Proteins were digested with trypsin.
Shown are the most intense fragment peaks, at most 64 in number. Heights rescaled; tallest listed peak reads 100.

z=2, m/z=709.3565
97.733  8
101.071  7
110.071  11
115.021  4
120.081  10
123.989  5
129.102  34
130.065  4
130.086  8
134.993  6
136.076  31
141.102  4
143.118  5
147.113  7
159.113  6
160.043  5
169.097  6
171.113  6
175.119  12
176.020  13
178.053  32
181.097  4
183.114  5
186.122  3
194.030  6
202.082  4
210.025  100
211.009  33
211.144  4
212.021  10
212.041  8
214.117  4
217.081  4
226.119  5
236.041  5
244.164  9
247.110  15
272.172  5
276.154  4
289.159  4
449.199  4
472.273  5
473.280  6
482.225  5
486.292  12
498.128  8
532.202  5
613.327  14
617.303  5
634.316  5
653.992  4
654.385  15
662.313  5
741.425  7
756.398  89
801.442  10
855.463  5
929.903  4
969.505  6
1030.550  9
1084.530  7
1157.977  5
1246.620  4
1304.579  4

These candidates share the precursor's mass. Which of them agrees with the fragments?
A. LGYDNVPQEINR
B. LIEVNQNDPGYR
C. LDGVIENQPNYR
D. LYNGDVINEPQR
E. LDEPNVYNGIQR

Result: A, LGYDNVPQEINR.

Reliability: 99%
What each peak is: 175.119: y1, 289.159: y2, 756.398: y6, 855.463: y7, 969.505: y8, 1084.530: y9, 171.113: b2, 449.199: b4, 662.313: b6, 143.118: a2, 634.316: a6, 101.071: Imm-Q, 136.076: Imm-Y